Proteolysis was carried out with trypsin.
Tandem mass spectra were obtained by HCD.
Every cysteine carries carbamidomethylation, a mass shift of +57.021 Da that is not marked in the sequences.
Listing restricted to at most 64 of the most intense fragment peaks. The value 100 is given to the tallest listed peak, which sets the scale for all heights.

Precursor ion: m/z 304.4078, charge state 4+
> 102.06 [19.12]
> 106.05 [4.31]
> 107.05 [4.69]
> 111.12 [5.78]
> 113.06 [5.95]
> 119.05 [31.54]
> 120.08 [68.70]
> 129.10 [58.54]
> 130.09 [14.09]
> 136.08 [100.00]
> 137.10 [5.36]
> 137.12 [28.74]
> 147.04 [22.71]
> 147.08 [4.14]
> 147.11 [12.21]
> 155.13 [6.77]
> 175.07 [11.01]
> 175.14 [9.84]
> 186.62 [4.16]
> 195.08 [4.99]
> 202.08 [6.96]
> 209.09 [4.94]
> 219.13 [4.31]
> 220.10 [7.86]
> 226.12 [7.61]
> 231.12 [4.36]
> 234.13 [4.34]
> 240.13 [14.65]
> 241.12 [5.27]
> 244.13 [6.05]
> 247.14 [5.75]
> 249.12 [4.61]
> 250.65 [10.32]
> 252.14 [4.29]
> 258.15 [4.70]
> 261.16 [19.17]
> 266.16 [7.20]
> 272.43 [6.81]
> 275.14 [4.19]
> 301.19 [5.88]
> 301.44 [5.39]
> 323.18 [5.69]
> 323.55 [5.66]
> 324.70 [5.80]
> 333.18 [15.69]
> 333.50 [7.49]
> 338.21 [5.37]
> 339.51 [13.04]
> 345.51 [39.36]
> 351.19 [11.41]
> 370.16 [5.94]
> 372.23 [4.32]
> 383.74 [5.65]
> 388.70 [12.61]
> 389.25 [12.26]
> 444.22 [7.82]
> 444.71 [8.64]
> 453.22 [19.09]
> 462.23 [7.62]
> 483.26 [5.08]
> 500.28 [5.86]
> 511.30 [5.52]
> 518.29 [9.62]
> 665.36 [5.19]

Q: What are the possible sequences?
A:
* YKEEFEKNK (prob. 99%)

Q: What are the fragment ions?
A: 102.06 immonium E, 120.08 immonium F, 129.10 y1-H2O, 130.09 y1-NH3, 136.08 immonium Y, 147.11 y1, 186.62 y3-NH3++, 240.13 internal-KE-H2O, 244.13 y2-NH3, 250.65 y4-H2O++, 258.15 internal-KE, 261.16 y2, 275.14 b2-NH3, 333.18 y5++, 351.19 y8+++, 388.70 y6-H2O++, 389.25 y3, 453.22 y7-H2O++, 462.23 y7++, 500.28 y4-H2O, 518.29 y4, 665.36 y5